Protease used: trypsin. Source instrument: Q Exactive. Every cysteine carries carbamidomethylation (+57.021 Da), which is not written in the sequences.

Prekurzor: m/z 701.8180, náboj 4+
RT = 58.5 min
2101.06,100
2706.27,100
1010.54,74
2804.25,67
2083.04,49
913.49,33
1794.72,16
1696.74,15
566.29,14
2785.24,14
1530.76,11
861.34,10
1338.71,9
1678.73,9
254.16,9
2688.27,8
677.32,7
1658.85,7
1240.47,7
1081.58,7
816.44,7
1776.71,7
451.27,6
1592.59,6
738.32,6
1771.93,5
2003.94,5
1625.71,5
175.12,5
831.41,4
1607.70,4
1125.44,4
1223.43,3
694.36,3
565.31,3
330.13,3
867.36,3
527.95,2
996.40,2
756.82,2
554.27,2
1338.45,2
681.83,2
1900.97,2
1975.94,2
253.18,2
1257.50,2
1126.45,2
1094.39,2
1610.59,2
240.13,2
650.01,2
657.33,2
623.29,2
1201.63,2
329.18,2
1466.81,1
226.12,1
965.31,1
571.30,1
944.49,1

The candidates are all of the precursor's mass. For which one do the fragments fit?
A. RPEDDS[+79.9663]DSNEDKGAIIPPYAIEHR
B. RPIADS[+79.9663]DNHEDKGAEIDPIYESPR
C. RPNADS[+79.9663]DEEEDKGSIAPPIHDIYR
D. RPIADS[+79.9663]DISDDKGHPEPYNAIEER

Answer: C

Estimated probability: 0.99
Ions assigned: 175.12 = y1, 254.16 = b2, 329.18 = internal-GSIA, 451.27 = y3, 527.95 = y14^3, 554.27 = b5, 566.29 = y4, 623.29 = b6-H3PO4, 677.32 = parent-H3PO4^4, 738.32 = b7-H3PO4, 756.82 = b14-H3PO4^2, 816.44 = y6, 867.36 = b8-H3PO4, 913.49 = y7, 996.40 = b9-H3PO4, 1010.54 = y8, 1081.58 = y9, 1094.39 = b9, 1125.44 = b10-H3PO4, 1223.43 = b10, 1240.47 = b11-H3PO4, 1338.45 = b11, 1338.71 = y12, 1466.81 = y13, 1592.59 = b14-H2O, 1610.59 = b14, 1625.71 = b15-H3PO4, 1696.74 = b16-H3PO4, 1776.71 = b16-H2O, 1794.72 = b16, 2003.94 = b19-H3PO4, 2804.25 = parent